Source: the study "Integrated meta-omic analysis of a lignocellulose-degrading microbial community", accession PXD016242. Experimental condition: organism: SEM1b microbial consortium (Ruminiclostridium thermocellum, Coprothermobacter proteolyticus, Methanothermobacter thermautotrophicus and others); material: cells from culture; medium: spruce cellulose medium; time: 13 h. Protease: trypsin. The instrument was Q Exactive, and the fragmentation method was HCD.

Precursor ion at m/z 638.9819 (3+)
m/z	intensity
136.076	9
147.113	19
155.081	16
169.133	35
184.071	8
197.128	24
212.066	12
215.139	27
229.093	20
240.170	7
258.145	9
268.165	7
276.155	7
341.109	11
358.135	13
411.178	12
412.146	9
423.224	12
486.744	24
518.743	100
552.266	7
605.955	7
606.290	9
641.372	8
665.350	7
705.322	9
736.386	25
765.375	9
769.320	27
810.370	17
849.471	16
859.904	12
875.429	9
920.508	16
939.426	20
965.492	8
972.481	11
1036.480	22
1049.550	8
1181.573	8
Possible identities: {"VPVFN[Ammonia-loss]GHSESINVEFEK": "more likely than not, 70%"}
Observed mass: 1913.924 Da
Fragment matches: 147.113 y1, 276.155 y2, 423.224 y3, 552.266 y4, 765.375 y6, 965.492 y8, 1181.573 y10, 810.370 y14(2+), 859.904 y15(2+), 605.955 y16(3+), 197.128 b2, 258.145 y2-H2O, 169.133 a2, 606.290 y16(3+) 13C